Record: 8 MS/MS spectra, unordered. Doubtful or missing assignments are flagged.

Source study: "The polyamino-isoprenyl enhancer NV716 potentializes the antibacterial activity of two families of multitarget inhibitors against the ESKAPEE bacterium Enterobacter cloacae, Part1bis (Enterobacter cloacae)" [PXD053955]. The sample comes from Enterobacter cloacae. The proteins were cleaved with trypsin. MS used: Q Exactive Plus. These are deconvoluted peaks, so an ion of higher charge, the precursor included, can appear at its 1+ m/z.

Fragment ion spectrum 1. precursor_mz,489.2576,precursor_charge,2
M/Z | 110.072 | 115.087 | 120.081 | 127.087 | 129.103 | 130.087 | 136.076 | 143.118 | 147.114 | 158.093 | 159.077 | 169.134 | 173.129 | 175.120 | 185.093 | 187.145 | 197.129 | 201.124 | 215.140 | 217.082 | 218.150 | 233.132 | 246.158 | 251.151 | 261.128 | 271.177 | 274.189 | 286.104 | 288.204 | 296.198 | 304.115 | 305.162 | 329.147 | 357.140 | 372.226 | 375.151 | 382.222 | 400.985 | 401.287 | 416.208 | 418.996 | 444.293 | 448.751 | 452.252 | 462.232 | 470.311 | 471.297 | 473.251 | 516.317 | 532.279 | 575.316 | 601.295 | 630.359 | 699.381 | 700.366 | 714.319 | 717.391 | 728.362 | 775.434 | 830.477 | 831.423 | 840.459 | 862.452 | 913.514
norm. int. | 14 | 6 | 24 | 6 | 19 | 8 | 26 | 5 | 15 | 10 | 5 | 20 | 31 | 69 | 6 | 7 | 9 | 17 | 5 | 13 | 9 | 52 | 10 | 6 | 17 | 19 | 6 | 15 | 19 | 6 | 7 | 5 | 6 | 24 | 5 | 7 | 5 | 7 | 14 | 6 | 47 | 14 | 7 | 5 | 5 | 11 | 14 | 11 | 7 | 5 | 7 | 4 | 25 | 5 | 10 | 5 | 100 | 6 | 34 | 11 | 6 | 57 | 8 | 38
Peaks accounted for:
y1 175.120
y2 288.204
y3 401.287
y4 516.317
y5 630.359
y6 717.391
y7 830.477
b2 261.128
y1-NH3 158.093
y2-NH3 271.177
y6-H2O 699.381
y6-NH3 700.366
b2-CH4SO 197.129
a2 233.132
Ranked matches:
#1 M[Oxidation]LSNDILR (confidence 50%)
#2 M[Oxidation]ISNDILR (confidence 50%)
I/L variants: identical fragment masses.

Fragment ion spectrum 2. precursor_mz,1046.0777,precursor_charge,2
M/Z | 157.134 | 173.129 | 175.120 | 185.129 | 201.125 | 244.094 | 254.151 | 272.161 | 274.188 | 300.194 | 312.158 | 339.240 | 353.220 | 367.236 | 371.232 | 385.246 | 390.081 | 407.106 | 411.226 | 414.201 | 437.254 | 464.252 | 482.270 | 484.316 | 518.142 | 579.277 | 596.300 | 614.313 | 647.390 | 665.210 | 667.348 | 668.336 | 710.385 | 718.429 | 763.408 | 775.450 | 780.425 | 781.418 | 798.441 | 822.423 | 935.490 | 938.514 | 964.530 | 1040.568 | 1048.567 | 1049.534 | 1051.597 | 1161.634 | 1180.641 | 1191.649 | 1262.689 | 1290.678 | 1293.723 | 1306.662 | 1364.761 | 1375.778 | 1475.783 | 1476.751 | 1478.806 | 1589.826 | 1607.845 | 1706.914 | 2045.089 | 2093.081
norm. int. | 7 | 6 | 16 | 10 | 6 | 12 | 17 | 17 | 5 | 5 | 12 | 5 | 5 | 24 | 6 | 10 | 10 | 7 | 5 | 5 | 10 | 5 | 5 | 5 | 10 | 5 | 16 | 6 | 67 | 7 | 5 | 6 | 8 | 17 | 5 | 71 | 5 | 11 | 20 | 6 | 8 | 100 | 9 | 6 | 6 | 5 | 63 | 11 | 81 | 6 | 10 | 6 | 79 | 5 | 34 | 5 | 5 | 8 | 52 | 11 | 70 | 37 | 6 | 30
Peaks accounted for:
y1 175.120
y2 274.188
y3 437.254
y5 647.390
y6 718.429
y7 775.450
y8 938.514
y9 1051.597
y10 1180.641
y11 1293.723
y12 1364.761
y13 1478.806
y14 1607.845
y15 1706.914
b2 185.129
b3 272.161
b4 385.246
b5 484.316
b8 798.441
b10 1040.568
y14-H2O 1589.826
b3-H2O 254.151
b4-H2O 367.236
b8-H2O 780.425
b8-NH3 781.418
a2 157.134
int(IS-CO) 173.129
int(IS) 201.125
int(EN) 244.094
int(SIV) 300.194
int(VENA) 414.201
Ranked matches:
#1 AISIVENALEIYGAPIYVR (confidence 99%)

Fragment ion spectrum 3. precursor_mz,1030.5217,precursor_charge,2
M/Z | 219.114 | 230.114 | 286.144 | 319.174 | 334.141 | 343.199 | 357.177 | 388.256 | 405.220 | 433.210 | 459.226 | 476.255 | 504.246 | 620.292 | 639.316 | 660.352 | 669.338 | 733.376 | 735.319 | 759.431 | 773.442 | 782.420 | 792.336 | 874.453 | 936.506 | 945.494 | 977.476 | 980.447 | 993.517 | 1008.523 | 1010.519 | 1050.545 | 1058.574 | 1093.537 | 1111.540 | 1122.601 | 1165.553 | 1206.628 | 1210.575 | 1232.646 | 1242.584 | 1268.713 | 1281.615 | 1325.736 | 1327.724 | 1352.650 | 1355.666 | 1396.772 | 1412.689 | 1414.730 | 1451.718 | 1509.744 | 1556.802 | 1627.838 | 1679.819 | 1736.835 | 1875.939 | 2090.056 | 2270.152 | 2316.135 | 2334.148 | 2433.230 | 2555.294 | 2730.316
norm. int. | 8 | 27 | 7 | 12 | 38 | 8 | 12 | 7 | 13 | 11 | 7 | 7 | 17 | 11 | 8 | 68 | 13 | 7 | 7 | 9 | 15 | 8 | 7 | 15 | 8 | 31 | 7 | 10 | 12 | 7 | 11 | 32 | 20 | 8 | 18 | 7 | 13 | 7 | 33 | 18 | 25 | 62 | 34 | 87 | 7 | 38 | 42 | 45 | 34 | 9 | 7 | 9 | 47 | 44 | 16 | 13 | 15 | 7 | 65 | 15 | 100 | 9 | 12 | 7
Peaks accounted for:
y4 388.256
y7 759.431
y8 874.453
y9 945.494
y10 1058.574
y12 1268.713
y13 1325.736
y14 1396.772
y15 1556.802
y16 1627.838
b2 219.114
b3 334.141
b4 433.210
b5 504.246
b7 735.319
b8 792.336
a5 476.255
int(ADVA) 357.177
Ranked matches:
#1 FADVAC[Carbamidomethyl]AGPLLADELEALGK (confidence 99%)

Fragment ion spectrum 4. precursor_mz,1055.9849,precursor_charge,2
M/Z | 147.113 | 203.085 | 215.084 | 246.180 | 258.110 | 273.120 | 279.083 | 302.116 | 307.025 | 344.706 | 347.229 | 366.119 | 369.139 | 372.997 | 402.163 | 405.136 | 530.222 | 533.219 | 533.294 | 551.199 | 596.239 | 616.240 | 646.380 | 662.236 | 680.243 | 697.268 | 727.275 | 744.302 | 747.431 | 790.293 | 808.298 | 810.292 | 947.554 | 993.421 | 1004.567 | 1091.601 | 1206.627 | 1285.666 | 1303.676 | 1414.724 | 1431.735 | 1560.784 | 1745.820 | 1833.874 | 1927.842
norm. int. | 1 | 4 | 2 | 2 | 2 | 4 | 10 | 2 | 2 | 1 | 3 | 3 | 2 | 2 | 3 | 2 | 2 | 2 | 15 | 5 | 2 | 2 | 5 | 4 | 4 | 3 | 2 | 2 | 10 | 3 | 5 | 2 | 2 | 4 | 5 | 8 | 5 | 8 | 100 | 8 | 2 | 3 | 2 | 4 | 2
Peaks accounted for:
y1 147.113
y2 246.180
y3 347.229
y5 533.294
y6 646.380
y7 747.431
y9 947.554
y10 1004.567
y11 1091.601
y12 1206.627
y13 1303.676
y14 1431.735
y15 1560.784
b2 279.083
b3 366.119
b5 551.199
b6 680.243
b7 808.298
y13-H2O 1285.666
y14-NH3 1414.724
b2-CH4SO 215.084
b3-CH4SO 302.116
b6-CH4SO 616.240
b6-H2O 662.236
b7-CH4SO 744.302
b7-H2O 790.293
int(QE) 258.110
int(SGQ) 273.120
int(SGQE) 402.163
Ranked matches:
#1 M[Oxidation]MSGQEQPDSGSITLGETVK (confidence 65%)
#2 MM[Oxidation]SGQEQPDSGSITLGETVK (confidence 35%)
Too few site-determining ions to place the modification firmly.

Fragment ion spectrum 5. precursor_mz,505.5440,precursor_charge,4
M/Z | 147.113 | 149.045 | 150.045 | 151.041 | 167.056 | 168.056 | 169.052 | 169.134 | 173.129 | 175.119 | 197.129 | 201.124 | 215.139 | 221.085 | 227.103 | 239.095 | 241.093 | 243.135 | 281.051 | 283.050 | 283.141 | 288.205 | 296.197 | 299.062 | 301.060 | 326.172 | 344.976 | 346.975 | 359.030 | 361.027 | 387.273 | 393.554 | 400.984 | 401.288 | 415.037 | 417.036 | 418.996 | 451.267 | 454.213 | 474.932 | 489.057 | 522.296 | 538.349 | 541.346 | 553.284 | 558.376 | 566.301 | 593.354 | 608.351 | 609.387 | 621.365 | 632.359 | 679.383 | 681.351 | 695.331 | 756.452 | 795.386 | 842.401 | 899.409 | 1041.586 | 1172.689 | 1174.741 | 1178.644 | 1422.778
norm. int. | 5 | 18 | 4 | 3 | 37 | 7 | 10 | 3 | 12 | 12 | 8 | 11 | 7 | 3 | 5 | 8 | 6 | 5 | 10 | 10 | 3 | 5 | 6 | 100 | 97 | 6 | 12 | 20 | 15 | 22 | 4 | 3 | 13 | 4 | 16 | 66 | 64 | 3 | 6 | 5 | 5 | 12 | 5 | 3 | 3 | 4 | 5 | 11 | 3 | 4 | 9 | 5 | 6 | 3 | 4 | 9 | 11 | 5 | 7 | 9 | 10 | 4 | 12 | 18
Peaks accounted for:
y1 175.119
y2 288.205
y3 401.288
y4 538.349
y5 609.387
y6 756.452
y9 1041.586
y10 1178.644
y10^3 393.554
y12 1422.778
y12^3 474.932
b11^2 632.359
Ranked matches:
#1 IKELIPFHDAVFAHLIR (confidence 90%)

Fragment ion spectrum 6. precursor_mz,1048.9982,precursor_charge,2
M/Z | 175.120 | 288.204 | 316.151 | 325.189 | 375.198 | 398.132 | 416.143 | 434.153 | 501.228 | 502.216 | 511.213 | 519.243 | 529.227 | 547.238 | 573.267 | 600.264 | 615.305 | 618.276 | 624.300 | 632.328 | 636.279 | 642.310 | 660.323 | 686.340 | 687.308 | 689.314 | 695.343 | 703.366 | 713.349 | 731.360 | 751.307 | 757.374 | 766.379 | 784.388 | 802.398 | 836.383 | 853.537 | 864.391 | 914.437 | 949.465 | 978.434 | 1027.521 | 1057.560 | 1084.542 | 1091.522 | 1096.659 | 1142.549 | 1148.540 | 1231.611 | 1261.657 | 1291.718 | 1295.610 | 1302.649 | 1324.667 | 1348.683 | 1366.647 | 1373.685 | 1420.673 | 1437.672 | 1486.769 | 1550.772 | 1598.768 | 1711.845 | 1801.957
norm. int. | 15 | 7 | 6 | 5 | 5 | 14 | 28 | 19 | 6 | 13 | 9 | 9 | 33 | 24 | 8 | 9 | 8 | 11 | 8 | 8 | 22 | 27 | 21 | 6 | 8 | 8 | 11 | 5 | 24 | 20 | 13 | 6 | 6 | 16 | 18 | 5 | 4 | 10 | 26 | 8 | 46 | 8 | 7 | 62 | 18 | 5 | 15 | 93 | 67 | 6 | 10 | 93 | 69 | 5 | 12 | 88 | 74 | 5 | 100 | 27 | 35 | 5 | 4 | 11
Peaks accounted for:
y1 175.120
y3 375.198
y5 636.279
y6 751.307
y7 864.391
y8 978.434
y9 1091.522
y10 1148.540
y11 1295.610
y12 1366.647
y13 1437.672
y14 1550.772
b5 434.153
b6 547.238
b7 660.323
b8 731.360
b9 802.398
b10 949.465
y6-CH4SO 687.308
y8-CH4SO 914.437
y9-CH4SO 1027.521
y10-CH4SO 1084.542
y11-CH4SO 1231.611
y12-CH4SO 1302.649
y13-CH4SO 1373.685
y14-CH4SO 1486.769
b5-H2O 416.143
b6-H2O 529.227
b7-H2O 642.310
b8-H2O 713.349
b9-H2O 784.388
a6 519.243
a7 632.328
a8 703.366
int(SDL) 316.151
Ranked matches:
#1 SGSSDLLAAFGINLDM[Oxidation]NAER (confidence 99%)

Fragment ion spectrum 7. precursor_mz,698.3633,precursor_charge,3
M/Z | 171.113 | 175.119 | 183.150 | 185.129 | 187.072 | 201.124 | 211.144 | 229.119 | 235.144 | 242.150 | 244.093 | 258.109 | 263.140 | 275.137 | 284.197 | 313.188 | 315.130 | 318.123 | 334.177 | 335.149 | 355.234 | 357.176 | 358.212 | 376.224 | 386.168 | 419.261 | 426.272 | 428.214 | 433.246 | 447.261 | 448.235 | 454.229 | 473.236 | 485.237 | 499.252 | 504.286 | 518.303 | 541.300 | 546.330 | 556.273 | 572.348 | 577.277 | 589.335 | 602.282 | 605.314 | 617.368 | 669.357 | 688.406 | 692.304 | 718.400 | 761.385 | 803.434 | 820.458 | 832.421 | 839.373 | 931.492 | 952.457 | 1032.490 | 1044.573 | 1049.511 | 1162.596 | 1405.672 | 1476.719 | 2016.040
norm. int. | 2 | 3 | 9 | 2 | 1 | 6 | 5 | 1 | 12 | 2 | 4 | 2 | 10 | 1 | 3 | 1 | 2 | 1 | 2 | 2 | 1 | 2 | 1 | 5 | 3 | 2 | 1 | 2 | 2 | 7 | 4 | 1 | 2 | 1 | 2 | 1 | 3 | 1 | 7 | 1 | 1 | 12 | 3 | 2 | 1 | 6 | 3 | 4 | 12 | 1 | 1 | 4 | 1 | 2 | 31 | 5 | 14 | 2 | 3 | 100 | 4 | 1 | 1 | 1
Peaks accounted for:
y1 175.119
y2 335.149
y3 448.235
y4 577.277
y5 692.304
y6 839.373
y7 952.457
y8 1049.511
y9 1162.596
y11 1405.672
y12 1476.719
b2 263.140
b3 376.224
b4 447.261
b5 546.330
b6 617.368
b7 688.406
b8 803.434
b9 931.492
b10 1044.573
y2-NH3 318.123
y8-NH3 1032.490
b3-H2O 358.212
a2 235.144
int(AV) 171.113
int(LP-CO) 183.150
int(LA) 185.129
int(AD) 187.072
int(LP) 211.144
int(QL) 242.150
int(DQ) 244.093
int(AAD) 258.109
int(VLA) 284.197
int(AVAA) 313.188
int(ADQ) 315.130
int(LAVA) 355.234
int(DQL) 357.176
int(AADQ) 386.168
int(ADQL) 428.214
int(DQLP) 454.229
int(PLFDE) 602.282
Ranked matches:
#1 YVLAVAADQLPLFDELC[Carbamidomethyl]R (confidence 99%)

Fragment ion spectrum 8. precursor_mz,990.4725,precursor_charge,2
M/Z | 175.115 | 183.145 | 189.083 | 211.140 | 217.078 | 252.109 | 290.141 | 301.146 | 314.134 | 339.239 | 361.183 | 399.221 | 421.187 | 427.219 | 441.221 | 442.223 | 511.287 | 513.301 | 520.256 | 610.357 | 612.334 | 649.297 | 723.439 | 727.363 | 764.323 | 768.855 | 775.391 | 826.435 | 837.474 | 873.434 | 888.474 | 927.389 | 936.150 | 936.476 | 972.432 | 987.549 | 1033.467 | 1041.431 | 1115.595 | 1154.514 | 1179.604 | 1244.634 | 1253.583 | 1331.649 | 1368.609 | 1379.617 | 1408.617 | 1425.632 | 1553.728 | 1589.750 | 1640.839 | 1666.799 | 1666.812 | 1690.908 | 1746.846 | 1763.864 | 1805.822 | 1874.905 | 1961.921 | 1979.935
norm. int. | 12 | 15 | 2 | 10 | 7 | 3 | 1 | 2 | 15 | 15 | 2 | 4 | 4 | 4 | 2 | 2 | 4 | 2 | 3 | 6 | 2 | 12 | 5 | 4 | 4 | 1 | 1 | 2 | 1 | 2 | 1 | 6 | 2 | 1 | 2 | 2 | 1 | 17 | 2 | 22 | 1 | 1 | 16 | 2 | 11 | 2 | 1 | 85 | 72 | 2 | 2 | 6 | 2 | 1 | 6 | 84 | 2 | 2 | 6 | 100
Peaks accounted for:
y3 421.187
y4 520.256
y5 649.297
y6 764.323
y7 927.389
y8 1041.431
y9 1154.514
y10 1253.583
y11 1368.609
y12 1425.632
y13 1553.728
y14 1666.812
y15 1763.864
b3 314.134
b4 427.219
b6 612.334
b7 727.363
b8 826.435
b12 1331.649
b16 1805.822
y12-NH3 1408.617
y13-NH3^2 768.855
y15-NH3 1746.846
y15-H2O^2 873.434
y16-H2O 1874.905
a4 399.221
precursor 1979.935
int(PIK) 339.239
int(PIKGD) 511.287
int(PIKGDV) 610.357
Ranked matches:
#1 SEPIKGDVLNYDEVMDR (confidence 99%)